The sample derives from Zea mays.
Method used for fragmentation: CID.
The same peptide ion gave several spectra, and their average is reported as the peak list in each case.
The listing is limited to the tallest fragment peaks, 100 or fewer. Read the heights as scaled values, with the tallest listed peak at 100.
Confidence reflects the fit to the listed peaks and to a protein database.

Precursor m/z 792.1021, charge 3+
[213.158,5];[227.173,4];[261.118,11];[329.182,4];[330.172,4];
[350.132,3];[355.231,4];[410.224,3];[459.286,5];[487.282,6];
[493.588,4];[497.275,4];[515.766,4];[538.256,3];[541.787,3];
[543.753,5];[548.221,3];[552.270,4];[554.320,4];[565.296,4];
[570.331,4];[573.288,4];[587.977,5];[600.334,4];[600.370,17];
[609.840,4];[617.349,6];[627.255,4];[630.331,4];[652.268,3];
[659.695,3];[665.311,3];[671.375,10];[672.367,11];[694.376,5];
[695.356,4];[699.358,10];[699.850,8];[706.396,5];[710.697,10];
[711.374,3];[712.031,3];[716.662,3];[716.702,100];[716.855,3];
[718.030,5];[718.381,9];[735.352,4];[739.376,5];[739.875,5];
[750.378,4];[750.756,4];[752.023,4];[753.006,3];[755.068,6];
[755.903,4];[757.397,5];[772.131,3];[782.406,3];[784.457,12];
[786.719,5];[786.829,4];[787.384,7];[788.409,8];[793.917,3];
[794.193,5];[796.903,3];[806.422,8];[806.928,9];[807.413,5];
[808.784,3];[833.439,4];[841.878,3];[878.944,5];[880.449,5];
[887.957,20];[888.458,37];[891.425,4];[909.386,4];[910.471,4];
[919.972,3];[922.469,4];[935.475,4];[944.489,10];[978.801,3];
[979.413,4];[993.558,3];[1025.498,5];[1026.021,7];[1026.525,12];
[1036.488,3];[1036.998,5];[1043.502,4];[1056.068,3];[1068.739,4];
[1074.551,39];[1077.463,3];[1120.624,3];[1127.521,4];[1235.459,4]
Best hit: LLPYLYTLNYQAHLTGAPVAR
Certainty: confident
Modified residues: none; Monoisotopic mass: 2373.2845 Da; Bonds covered: 11 of 20; Order not fixed by the main ion series: N9-Y10, Q11-H13, G16-R21
Explained peaks: {"b2": 227.17, "internal TLN": 329.18, "a4": 459.29, "b4": 487.28, "y6": 570.33, "b5": 600.37, "y7": 671.38, "y13^2": 699.36, "y13^2 M+1": 699.85, "y19^3": 716.70, "y14^2": 755.90, "y8": 784.46, "b13-NH3^2": 787.38, "y15^2": 806.42, "y15^2 M+1": 806.93, "y16-H2O^2": 878.94, "y16^2": 887.96, "y16^2 M+1": 888.46, "b16-H2O^2": 922.47, "y17-H2O^2": 935.48, "y17^2": 944.49, "y18^2": 1026.02, "y18^2 M+1": 1026.53, "b19-H2O^2": 1056.07, "y19^2": 1074.55, "y11": 1120.62}